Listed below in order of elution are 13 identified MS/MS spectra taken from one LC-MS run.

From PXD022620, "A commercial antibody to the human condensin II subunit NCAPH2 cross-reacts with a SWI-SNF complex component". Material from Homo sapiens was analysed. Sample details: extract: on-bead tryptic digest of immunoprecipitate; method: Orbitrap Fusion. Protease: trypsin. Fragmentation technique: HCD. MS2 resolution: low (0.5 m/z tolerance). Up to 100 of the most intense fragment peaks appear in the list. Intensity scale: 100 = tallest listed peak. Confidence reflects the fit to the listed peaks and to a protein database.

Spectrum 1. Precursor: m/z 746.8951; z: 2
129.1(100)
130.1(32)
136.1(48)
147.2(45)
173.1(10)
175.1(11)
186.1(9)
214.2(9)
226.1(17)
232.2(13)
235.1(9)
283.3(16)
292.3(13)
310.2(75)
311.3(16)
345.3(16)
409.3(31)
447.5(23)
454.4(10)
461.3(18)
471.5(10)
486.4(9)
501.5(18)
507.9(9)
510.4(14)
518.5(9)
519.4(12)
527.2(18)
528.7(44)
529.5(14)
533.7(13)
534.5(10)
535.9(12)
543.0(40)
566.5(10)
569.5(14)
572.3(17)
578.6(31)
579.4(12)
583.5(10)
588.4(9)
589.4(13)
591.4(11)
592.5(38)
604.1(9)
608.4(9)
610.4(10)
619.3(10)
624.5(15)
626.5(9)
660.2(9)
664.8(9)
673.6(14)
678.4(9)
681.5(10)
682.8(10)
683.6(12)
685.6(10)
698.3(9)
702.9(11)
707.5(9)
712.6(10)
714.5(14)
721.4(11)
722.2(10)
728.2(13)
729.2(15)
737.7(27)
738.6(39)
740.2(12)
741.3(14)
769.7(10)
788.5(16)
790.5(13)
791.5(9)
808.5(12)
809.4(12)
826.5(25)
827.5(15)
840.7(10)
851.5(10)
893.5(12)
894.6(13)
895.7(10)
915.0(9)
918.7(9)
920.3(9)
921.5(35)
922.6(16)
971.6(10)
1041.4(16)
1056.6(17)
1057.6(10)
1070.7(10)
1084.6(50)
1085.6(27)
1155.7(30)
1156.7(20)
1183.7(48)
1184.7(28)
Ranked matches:
1. GRKESYSIYVYK, probability 99%
Ions assigned:
y1	147.2
y2	310.2
y3	409.3
y4	572.3
b2	214.2
b6	721.4
b7	808.5
b8	921.5
b9	1084.6
b9++	543.0
b10	1183.7
b10++	592.5
y1-H2O	129.1
b4-NH3	454.4
a2	186.1
imm Y	136.1
b8 13C	922.6
b9 13C	1085.6
b10 13C	1184.7

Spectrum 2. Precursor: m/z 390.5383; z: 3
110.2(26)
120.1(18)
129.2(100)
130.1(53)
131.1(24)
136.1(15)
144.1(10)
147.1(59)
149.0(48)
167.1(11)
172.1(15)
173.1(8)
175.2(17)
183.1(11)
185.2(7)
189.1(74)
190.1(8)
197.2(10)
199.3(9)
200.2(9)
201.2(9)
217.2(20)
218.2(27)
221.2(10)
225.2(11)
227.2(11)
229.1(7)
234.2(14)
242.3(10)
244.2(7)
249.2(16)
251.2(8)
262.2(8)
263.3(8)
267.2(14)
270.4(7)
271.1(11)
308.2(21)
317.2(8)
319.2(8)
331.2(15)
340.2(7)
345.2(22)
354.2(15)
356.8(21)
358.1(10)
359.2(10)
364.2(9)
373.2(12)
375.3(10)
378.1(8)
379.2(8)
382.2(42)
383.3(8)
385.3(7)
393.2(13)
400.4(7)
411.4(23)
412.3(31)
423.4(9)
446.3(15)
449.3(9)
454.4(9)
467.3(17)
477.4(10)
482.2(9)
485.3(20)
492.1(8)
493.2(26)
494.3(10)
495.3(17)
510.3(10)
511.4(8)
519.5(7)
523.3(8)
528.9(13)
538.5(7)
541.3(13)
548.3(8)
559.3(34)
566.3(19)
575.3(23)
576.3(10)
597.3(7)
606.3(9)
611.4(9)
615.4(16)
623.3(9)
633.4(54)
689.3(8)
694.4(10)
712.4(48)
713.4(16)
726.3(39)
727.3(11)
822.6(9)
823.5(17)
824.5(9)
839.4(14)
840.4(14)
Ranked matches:
1. LCLQHEDLAK, probability 90%
Ions assigned:
y1	147.1
y2	218.2
y3	331.2
y4	446.3
y5	575.3
y6	712.4
y6++	356.8
y9++	528.9
b2	217.2
b7	839.4
y1-H2O	129.2
y2-H2O	200.2
y2-NH3	201.2
a2	189.1
y5 13C	576.3
y6 13C	713.4

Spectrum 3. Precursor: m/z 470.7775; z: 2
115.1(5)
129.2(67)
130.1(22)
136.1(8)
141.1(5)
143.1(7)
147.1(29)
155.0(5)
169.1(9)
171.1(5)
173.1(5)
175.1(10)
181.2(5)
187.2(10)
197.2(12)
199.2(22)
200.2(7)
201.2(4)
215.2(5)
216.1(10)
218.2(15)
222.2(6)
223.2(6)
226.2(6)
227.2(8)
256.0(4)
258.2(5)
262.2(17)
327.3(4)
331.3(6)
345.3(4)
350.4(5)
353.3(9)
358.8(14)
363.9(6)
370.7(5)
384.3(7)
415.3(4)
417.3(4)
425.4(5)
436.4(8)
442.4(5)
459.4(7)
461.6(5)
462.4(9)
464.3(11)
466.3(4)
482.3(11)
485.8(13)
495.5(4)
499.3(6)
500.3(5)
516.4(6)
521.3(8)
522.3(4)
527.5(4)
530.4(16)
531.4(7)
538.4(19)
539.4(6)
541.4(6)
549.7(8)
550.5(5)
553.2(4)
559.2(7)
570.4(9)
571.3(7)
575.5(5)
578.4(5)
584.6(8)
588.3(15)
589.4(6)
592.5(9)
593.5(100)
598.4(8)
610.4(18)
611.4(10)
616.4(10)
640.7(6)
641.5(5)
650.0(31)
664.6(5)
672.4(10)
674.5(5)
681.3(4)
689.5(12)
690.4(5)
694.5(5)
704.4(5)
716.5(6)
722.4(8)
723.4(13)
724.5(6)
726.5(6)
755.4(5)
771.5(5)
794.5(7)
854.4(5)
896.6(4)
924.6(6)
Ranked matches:
1. [-17.0265]-QLKEQLAK, probability 99%
Ions assigned:
y1	147.1
y2	218.2
y3	331.3
y4	459.4
y5	588.3
y6	716.5
y6++	358.8
b3	353.3
b4	482.3
b5	610.4
b6	723.4
b7	794.5
y1-H2O	129.2
y4-NH3	442.4
b4-H2O	464.3
a2	197.2
y5 13C	589.4
b5 13C	611.4
b6 13C	724.5

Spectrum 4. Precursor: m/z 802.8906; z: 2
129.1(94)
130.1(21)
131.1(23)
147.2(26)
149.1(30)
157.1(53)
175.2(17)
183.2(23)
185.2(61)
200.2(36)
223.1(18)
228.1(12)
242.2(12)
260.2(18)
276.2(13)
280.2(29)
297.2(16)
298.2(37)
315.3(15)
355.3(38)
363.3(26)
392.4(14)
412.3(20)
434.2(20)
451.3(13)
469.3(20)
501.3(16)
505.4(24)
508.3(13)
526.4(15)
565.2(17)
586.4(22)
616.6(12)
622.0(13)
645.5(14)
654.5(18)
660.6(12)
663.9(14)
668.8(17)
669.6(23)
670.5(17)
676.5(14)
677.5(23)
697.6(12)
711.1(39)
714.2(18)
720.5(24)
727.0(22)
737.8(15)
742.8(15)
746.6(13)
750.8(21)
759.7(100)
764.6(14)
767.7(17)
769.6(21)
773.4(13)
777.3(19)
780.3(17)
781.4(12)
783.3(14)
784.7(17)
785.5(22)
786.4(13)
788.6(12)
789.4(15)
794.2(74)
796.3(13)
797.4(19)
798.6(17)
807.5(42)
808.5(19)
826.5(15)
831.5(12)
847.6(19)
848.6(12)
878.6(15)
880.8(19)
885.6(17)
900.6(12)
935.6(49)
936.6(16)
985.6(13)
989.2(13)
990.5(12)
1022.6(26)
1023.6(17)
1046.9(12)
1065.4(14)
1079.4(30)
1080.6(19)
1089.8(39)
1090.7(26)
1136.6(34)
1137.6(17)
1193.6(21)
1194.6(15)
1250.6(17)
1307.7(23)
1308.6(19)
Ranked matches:
1. SPLGGGGGSGASSQAACLK, probability 90%
Ions assigned:
y1	147.2
y2	260.2
y3	363.3
y4	434.2
y5	505.4
y7	720.5
y8	807.5
y9	878.6
y10	935.6
y11	1022.6
y12	1079.4
y13	1136.6
y14	1193.6
y15	1250.6
y16	1307.7
y16++	654.5
y17++	711.1
y18++	759.7
b2	185.2
b3	298.2
b4	355.3
b5	412.3
b6	469.3
b7	526.4
b12	885.6
y1-H2O	129.1
y8-H2O	789.4
b3-H2O	280.2
b6-H2O	451.3
b7-H2O	508.3
a2	157.1
p-H2O++	794.2
y8 13C	808.5
y10 13C	936.6
y11 13C	1023.6
y12 13C	1080.6
y13 13C	1137.6
y14 13C	1194.6
y16 13C	1308.6

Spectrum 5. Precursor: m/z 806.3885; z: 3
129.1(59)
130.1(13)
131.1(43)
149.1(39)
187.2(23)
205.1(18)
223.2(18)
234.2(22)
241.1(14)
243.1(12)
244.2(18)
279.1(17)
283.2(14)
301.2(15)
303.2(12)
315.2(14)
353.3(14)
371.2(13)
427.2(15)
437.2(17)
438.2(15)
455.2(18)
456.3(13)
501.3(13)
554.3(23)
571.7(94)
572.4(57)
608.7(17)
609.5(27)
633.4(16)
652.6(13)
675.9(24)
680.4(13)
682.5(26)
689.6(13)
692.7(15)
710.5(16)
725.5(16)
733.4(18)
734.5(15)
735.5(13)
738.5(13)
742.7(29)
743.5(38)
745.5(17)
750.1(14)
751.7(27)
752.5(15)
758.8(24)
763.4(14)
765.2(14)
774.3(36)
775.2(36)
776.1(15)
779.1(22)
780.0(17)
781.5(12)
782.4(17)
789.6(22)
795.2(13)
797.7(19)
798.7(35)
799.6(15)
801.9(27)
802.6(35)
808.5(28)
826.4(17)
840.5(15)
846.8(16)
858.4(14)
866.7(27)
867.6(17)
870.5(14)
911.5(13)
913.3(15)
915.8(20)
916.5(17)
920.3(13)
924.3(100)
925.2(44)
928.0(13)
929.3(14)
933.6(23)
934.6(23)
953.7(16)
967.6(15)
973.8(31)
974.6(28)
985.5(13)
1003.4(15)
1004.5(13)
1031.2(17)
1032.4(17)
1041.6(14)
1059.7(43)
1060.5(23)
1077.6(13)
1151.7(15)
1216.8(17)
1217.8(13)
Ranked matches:
1. GGGEGNVDETGNNPSVSLKLEESK, probability 99%
Ions assigned:
y2	234.2
y6	733.4
y8	933.6
y11	1216.8
y14++	751.7
y15++	801.9
y16++	866.7
y17++	924.3
y18++	973.8
b4	301.2
y1-H2O	129.1
b6-NH3	455.2
y8-NH3 or b10	916.5
y11 13C	1217.8

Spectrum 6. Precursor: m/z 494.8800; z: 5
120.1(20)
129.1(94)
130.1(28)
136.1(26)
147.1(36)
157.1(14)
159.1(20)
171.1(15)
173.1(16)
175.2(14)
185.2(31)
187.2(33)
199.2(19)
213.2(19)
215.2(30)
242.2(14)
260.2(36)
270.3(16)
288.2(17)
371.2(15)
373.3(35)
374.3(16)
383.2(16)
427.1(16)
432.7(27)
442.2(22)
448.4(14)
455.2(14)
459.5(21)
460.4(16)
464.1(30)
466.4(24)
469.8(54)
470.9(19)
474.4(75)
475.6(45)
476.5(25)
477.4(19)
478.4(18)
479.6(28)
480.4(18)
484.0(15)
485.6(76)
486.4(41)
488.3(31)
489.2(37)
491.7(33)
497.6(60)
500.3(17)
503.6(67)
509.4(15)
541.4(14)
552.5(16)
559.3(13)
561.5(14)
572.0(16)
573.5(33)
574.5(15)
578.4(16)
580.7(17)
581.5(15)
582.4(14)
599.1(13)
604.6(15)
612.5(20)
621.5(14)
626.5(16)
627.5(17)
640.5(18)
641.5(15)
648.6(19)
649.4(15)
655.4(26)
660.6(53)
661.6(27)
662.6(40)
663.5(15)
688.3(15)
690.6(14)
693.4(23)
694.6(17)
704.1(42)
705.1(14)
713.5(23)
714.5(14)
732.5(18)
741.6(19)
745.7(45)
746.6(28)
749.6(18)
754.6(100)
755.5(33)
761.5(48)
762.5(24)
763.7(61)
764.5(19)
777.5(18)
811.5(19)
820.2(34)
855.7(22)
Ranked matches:
1. KKIVASSHDHGYTTLATSVTLLK, probability 99%
Ions assigned:
y1	147.1
y2	260.2
y3	373.3
y3++	187.2
y4	474.4
y5	573.5
y6	660.6
y7	761.5
b6	627.5
b9++	484.0
b10++	552.5
b12++	662.6
b14++	763.7
b15++	820.2
b16++	855.7
y1-H2O or b2++	129.1
p-H2O^5	491.7
imm Y	136.1
y6 13C	661.6
y7 13C	762.5

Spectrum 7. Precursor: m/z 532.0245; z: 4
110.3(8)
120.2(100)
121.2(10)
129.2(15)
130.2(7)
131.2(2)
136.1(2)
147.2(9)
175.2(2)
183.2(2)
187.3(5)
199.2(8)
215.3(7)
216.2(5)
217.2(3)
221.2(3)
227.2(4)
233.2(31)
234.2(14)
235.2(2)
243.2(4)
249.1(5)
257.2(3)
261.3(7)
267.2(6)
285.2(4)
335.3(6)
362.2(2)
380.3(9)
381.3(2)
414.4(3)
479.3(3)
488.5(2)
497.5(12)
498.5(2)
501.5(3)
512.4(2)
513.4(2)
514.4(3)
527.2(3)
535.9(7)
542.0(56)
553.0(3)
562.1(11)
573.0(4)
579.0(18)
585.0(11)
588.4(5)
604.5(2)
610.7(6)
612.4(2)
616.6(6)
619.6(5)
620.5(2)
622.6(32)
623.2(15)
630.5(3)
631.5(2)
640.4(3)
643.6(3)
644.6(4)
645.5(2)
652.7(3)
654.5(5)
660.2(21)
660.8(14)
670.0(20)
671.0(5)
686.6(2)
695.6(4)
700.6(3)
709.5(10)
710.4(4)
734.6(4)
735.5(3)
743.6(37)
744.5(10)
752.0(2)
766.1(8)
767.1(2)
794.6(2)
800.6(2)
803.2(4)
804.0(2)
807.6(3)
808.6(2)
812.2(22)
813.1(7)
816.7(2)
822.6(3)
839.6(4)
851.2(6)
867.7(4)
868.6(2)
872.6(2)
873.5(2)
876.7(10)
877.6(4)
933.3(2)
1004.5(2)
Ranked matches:
1. FLLEHFTDEQRFNITSK, probability 99%
Ions assigned:
y1	147.2
y3	335.3
y6	709.5
y8++	497.5
y9++	562.1
y11++	670.0
y12++	743.6
y13++	812.2
y13+++	542.0
y14++	876.7
y14+++	585.0
y16+++	660.2
b2	261.3
b5	640.4
y1-H2O	129.2
a2	233.2
imm H	110.3
imm F	120.2
y6 13C	710.4

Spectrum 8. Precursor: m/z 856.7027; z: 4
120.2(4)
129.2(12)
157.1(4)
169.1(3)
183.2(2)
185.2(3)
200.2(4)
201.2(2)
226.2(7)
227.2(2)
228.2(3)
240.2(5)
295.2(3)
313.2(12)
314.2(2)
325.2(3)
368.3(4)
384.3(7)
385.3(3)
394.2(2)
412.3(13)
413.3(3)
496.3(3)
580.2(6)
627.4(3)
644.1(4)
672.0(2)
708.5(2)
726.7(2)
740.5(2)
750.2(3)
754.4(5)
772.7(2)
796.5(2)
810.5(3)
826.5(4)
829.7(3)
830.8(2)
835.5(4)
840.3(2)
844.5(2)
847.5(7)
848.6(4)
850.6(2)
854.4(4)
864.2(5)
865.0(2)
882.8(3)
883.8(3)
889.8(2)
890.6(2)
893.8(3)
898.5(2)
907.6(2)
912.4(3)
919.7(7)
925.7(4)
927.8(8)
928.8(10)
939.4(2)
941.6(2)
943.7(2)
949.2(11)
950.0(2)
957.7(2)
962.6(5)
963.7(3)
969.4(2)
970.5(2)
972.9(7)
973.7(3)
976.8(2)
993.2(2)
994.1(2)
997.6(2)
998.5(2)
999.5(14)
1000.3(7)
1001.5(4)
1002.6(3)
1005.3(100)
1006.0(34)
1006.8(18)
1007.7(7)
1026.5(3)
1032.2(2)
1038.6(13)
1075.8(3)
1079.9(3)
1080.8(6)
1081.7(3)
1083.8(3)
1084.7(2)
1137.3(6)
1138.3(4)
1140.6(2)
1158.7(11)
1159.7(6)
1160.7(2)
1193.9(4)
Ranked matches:
1. SPQVPAAQQMLNFPEKNKEKPVDLQNFGLR, probability 99%
Ions assigned:
y7	847.5
y8	962.6
y10	1158.7
b2	185.2
b3	313.2
b4	412.3
b9	907.6
b10	1038.6
b18++	1005.3
y10-H2O	1140.6
b3-H2O	295.2
b4-H2O	394.2
y24+++ or y16-H2O++	949.2
imm F	120.2
b4 13C	413.3
y7 13C	848.6
y8 13C	963.7
y10 13C	1159.7

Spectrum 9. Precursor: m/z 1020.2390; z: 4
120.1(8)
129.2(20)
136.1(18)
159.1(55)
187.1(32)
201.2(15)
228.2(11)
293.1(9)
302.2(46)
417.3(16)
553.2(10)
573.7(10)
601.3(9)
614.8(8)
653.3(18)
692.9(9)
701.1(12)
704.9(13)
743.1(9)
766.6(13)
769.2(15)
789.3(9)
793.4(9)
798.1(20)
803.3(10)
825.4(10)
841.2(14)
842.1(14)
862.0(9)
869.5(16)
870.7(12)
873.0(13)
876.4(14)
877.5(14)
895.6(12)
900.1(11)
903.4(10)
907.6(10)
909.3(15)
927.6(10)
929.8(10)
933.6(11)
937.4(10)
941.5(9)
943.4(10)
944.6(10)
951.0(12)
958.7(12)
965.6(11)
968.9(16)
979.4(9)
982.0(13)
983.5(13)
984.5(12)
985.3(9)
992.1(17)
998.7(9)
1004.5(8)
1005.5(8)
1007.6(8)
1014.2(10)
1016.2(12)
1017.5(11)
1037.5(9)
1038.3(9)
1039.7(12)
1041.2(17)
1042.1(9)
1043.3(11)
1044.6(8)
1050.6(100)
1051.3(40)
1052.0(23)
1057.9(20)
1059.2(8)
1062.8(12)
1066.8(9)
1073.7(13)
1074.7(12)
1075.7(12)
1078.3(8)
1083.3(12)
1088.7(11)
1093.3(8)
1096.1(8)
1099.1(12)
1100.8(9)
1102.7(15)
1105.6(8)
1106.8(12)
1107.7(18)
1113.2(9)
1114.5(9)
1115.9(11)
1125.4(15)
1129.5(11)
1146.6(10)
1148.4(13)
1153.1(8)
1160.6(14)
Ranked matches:
1. SVDLGEDNVTEQTNHIIIPSYASWFDYNCIHVIER, probability 90%
Ions assigned:
y3	417.3
y5	653.3
y7	869.5
y8	983.5
y9	1146.6
y17++	1050.6
b2	187.1
b3	302.2
b6	601.3
b17++	933.6
y9-NH3	1129.5
imm F	120.1
imm Y	136.1
imm W	159.1

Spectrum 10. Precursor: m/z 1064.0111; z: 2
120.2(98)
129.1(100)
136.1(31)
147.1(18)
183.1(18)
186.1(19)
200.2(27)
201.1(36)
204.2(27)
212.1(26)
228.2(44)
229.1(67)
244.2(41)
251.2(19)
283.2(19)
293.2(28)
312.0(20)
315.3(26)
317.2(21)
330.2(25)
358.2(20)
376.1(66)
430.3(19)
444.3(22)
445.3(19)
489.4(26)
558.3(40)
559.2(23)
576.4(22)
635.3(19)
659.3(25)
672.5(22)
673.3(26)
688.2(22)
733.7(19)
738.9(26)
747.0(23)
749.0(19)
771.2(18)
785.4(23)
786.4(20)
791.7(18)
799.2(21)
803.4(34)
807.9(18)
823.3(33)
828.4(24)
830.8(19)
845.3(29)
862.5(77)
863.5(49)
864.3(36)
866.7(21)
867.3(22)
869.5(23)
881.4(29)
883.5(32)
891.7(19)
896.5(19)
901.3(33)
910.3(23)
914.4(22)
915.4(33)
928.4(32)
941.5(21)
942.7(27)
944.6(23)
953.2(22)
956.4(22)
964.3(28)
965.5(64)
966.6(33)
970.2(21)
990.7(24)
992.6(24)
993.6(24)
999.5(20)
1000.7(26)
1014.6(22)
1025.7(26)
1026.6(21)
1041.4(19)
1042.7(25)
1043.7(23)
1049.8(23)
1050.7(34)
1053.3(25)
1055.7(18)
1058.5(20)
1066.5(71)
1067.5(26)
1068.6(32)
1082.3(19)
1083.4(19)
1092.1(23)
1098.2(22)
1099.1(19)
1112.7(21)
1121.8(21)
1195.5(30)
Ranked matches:
1. EVFLSNLEETCPMTCILGK, probability 90%
Ions assigned:
y1	147.1
y2	204.2
y3	317.2
y4	430.3
y8	862.5
y9	965.5
y10	1066.5
y11	1195.5
y18++	999.5
b2	229.1
b3	376.1
b4	489.4
b5	576.4
b7	803.4
y1-H2O	129.1
y2-H2O	186.1
b3-H2O	358.2
b5-H2O	558.3
b6-NH3	673.3
b7-H2O	785.4
b8-H2O	914.4
b8-NH3	915.4
a2	201.1
imm F	120.2
y8 13C	863.5
y9 13C	966.6
y10 13C	1067.5

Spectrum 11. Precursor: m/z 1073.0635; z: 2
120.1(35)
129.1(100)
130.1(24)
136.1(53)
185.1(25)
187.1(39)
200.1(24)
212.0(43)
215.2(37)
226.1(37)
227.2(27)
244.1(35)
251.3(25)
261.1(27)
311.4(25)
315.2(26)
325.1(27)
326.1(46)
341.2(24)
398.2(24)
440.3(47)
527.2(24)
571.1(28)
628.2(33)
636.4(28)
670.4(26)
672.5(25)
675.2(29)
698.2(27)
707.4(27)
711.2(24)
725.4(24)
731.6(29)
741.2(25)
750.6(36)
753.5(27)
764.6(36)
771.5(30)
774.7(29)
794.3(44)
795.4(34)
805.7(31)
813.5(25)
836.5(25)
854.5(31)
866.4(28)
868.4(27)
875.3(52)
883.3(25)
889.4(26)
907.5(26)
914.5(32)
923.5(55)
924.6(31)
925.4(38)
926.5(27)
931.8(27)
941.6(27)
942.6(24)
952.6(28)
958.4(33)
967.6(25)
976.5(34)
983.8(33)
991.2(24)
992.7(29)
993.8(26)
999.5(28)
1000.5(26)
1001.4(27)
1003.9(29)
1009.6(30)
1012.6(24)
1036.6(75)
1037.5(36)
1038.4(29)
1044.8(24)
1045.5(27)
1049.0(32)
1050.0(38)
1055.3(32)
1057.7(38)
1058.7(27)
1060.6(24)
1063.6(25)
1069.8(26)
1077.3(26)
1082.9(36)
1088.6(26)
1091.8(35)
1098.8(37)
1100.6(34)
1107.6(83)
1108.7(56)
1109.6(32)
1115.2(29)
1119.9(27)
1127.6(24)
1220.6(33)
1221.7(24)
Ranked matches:
1. TLSNPLDLALALETTNSLCR, probability 90%
Ions assigned:
y7	794.3
y8	923.5
y9	1036.6
y10	1107.6
y11	1220.6
b2	215.2
b8	854.5
b4-H2O	398.2
b8-H2O	836.5
b9-H2O	907.5
a2	187.1
y8 13C	924.6
y9 13C	1037.5
y10 13C	1108.7
y11 13C	1221.7

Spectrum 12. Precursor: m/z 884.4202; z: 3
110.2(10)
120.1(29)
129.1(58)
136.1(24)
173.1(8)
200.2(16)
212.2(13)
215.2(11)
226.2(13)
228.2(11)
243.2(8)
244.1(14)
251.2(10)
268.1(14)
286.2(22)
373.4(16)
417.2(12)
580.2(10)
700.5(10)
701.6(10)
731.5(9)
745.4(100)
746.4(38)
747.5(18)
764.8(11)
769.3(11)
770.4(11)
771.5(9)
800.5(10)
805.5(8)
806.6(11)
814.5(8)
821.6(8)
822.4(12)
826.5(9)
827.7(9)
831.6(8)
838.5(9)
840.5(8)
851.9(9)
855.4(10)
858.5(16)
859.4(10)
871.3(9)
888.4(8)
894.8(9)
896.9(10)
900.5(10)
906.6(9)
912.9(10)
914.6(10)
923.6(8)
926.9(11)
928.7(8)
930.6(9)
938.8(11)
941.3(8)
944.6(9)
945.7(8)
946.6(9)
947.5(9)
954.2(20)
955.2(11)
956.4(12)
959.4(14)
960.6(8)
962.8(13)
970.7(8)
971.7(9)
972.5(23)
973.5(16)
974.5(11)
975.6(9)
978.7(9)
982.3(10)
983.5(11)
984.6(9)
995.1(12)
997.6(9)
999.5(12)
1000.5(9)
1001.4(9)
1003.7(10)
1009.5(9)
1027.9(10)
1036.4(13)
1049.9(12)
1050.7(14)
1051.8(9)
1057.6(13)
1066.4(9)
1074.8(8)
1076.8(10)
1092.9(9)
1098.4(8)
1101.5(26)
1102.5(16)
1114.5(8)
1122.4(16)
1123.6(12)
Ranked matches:
1. [+42.0106]-ATAMYLEHYLDSIENLPCELQR, probability 90%
Ions assigned:
y6	745.4
y7	858.5
y8	972.5
y9	1101.5
b2	215.2
b3	286.2
b4	417.2
b5	580.2
b7	822.4
b8	959.4
b9	1122.4
b16++	954.2
b3-H2O	268.1
b7-NH3	805.5
b14-H2O++	831.6
b14++ or y7-H2O	840.5
imm H	110.2
imm Y	136.1
y6 13C	746.4
y7 13C	859.4
b8 13C	960.6
y8 13C	973.5
y9 13C	1102.5

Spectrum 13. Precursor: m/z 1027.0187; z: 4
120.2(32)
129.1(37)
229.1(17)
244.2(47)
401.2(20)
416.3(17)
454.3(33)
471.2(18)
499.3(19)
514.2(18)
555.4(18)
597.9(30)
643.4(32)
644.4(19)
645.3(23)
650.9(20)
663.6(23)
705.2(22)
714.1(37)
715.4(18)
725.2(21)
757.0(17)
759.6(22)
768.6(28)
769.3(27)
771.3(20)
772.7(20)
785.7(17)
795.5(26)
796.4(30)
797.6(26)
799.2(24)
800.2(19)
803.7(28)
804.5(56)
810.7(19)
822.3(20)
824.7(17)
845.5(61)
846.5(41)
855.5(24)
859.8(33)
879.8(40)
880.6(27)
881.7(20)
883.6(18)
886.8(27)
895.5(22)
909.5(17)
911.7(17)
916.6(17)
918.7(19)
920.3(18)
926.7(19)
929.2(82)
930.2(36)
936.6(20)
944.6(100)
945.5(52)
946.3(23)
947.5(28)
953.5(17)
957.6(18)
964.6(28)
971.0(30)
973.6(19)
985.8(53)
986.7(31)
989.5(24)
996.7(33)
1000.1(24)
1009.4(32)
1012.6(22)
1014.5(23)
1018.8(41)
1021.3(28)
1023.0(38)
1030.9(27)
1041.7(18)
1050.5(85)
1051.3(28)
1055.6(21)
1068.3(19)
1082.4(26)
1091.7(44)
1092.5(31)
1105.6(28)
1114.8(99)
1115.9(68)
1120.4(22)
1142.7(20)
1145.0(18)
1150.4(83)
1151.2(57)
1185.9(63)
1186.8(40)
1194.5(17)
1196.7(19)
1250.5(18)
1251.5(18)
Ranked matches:
1. KNDIGDAMVFCLNNAEAAEEIVDCITESLSILKTPLPK, probability 90%
Ions assigned:
y2	244.2
y4	454.3
y5	555.4
y9	996.7
y11	1196.7
y12++	663.6
y13++	714.1
y16++	879.8
y17++	929.2
y18++	985.8
y19++	1050.5
y20++	1114.8
y21++	1150.4
y22++	1185.9
b6	643.4
b8	845.5
b9	944.6
b11	1194.5
b11++	597.9
b14++	768.6
y1-H2O	129.1
y23++ or b35+++	1250.5
p-H2O++++	1023.0
imm F	120.2
b8 13C	846.5
b9 13C	945.5